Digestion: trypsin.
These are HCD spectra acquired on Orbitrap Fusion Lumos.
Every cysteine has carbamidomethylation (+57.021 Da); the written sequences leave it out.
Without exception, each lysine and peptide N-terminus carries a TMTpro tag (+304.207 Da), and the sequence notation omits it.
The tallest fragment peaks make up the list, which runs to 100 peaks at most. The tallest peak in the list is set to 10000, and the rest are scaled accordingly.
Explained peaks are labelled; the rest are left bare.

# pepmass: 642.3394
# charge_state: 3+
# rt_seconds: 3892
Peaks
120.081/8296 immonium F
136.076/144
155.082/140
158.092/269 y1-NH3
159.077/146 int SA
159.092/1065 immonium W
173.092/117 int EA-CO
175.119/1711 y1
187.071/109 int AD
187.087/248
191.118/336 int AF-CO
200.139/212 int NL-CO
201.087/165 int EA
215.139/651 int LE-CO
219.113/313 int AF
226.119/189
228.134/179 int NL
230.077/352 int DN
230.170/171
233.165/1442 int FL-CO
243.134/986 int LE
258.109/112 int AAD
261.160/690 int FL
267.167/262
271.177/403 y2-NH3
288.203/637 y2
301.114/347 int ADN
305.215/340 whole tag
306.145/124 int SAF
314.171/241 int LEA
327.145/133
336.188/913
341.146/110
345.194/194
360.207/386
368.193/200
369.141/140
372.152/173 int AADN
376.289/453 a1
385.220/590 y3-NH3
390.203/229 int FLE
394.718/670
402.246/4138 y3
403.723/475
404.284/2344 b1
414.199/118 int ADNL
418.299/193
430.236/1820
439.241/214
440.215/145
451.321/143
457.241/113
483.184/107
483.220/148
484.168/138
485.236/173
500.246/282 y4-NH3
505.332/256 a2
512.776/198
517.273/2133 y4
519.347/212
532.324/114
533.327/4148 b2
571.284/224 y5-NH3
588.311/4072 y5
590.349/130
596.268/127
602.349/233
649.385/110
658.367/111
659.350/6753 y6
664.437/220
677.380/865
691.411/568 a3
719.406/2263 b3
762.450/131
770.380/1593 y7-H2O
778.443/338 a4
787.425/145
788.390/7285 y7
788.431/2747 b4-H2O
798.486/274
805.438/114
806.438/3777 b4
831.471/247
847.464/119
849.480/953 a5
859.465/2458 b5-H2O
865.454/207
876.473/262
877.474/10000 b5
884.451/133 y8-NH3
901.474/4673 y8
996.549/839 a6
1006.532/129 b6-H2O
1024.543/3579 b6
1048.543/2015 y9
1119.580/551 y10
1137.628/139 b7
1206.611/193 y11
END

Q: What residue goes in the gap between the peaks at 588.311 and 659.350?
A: That is a gap of 71.039, so it matches alanine (A) (residue mass 71.037).

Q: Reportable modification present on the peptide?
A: No, there is none to report.

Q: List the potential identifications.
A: VEWSAFLEAADNLR 0.99

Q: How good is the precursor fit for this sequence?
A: The theoretical m/z is 642.3411, which gives an error of -2.7 ppm.

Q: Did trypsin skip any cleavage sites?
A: No missed cleavages.

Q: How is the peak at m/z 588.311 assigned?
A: The ion at m/z 588.311 is y5, corresponding to the last 5 residues (ADNLR), charge 1+.

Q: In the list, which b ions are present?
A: b1, b2, b3, b4, b5, b6 and b7.